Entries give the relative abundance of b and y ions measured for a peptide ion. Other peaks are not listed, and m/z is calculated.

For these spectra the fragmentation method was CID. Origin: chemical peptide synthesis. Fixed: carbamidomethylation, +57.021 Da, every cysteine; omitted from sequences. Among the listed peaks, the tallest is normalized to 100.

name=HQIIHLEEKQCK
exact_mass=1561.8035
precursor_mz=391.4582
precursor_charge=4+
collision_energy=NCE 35
[147.1128,5] y1
[218.1047,3] y3^2
[246.6501,1] b4^2
[248.1501,2] b6^3
[266.1248,11] b2
[274.4656,2] y6^3
[282.1521,11] y4^2
[307.1435,14] y2
[312.1603,3] y7^3
[315.1795,56] b5^2
[334.1785,3] b8^3
[346.6734,51] y5^2
[357.8466,41] y8^3
[371.7216,31] b6^2
[376.8769,8] b9^3
[379.2088,44] b3
[411.1947,9] y6^2
[419.5630,7] b10^3
[433.2359,6] y10^3
[435.2020,14] y3
[436.2429,100] b7^2
[467.7368,65] y7^2
[472.9066,23] b11^3
[475.9221,6] y11^3
[492.2929,45] b4
[500.7642,41] b8^2
[536.2662,67] y8^2
[563.2970,4] y4
[564.8116,9] b9^2
[592.8082,6] y9^2
[629.3518,16] b5
[692.3396,7] y5
[742.4359,2] b6
[821.3822,4] y6
[934.4662,1] y7
[1000.5211,1] b8

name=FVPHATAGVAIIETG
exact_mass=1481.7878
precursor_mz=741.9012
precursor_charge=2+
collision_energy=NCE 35
[247.1441,1] b2
[306.1296,7] y3
[344.1969,4] b3
[391.2032,6] b8^2
[419.2137,12] y4
[440.7374,1] b9^2
[476.2560,5] b10^2
[481.2558,2] b4
[532.2977,19] y5
[552.2929,7] b5
[570.3064,3] y12^2
[589.3400,23] b12^2
[603.3348,18] y6
[618.8328,30] y13^2
[653.8613,64] b13^2
[668.3670,8] y14^2
[702.4033,2] y7
[704.3852,100] b14^2
[724.3777,22] b7
[759.4247,3] y8
[781.3992,4] b8
[830.4618,3] y9
[880.4676,37] b9
[931.5095,6] y10
[951.5047,20] b10
[1064.5887,61] b11
[1177.6729,34] b12
[1236.6583,7] y13
[1306.7155,8] b13

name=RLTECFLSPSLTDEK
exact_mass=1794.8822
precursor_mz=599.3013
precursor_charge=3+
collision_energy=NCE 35
[276.1554,11] y2
[330.6603,2] b5^2
[391.1823,5] y3
[395.2031,71] y7^2
[404.1945,18] b6^2
[438.7191,52] y8^2
[460.7366,52] b7^2
[492.2300,8] y4
[495.2611,44] y9^2
[500.2827,4] b4
[504.2526,88] b8^2
[552.7789,4] b9^2
[568.7953,2] y10^2
[605.3141,2] y5
[648.8107,2] y11^2
[652.8370,2] b11^2
[660.3134,11] b5
[692.3461,9] y6
[703.3608,8] b12^2
[760.8743,5] b13^2
[789.3989,100] y7
[807.3818,39] b6
[825.3956,4] b14^2
[876.4309,76] y8
[920.4658,24] b7
[989.5150,12] y9
[1007.4979,23] b8

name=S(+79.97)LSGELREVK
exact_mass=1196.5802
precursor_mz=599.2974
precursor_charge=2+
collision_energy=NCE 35
[246.1812,51] y2
[281.0897,3] b2
[322.7081,1] y5^2
[368.1217,4] b3
[375.2238,3] y3
[387.2294,2] y6^2
[415.7402,9] y7^2
[425.1432,1] b4
[459.2562,99] y8^2
[515.7982,100] y9^2
[526.2446,4] b9^2
[531.3250,7] y4
[554.1858,4] b5
[644.4090,20] y5
[773.4516,4] y6
[823.3710,4] b7
[830.4730,16] y7
[917.5051,4] y8
[952.4136,44] b8
[1051.4819,19] b9

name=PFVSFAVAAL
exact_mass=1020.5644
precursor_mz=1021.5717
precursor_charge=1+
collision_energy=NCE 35
[344.1969,6] b3
[431.2289,2] b4
[578.2973,3] b5
[591.3501,1] y6
[649.3344,20] b6
[678.3821,8] y7
[748.4028,30] b7
[777.4505,5] y8
[819.4399,57] b8
[890.4771,100] b9

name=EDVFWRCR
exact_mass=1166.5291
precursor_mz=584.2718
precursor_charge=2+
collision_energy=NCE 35
[245.0768,1] b2
[335.1496,2] y2
[412.7029,2] y5^2
[462.2371,100] y6^2
[519.7505,14] y7^2
[677.2930,1] b5
[993.4247,2] b7

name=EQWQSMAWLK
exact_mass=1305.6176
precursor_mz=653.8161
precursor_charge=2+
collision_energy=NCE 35
[258.1085,7] b2
[260.1969,30] y2
[444.1878,5] b3
[446.2762,49] y3
[517.3133,57] y4
[525.2655,59] y8^2
[572.2463,4] b4
[589.2948,3] y9^2
[648.3538,15] y5
[735.3858,100] y6
[790.3188,3] b6
[861.3560,6] b7
[863.4444,35] y7
[1047.4353,6] b8
[1049.5237,40] y8
[1160.5193,7] b9

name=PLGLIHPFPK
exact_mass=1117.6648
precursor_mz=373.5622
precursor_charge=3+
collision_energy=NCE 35
[147.1128,23] y1
[211.1441,15] b2
[244.1656,45] y2
[268.1656,4] b3
[313.1765,11] y5^2
[316.2000,64] b6^2
[364.7263,15] b7^2
[381.2496,12] b4
[391.2340,7] y3
[426.2605,5] y7^2
[438.2605,28] b8^2
[454.7713,100] y8^2
[486.7869,6] b9^2
[488.2867,73] y4
[494.3337,30] b5
[511.3133,45] y9^2
[625.3456,10] y5
[631.3926,12] b6
[738.4297,5] y6
[875.5138,2] b8

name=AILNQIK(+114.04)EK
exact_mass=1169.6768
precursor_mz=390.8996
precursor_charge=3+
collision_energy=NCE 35
[147.1128,1] y1
[185.1284,11] b2
[259.6503,1] y3^2
[276.1554,4] y2
[298.2125,1] b3
[316.1923,1] y4^2
[380.2216,3] y5^2
[412.2554,2] b4
[437.2431,6] y6^2
[448.2716,2] b7^2
[493.7851,100] y7^2
[512.7929,1] b8^2
[518.2933,15] y3
[540.3140,7] b5
[550.3271,2] y8^2
[631.3774,2] y4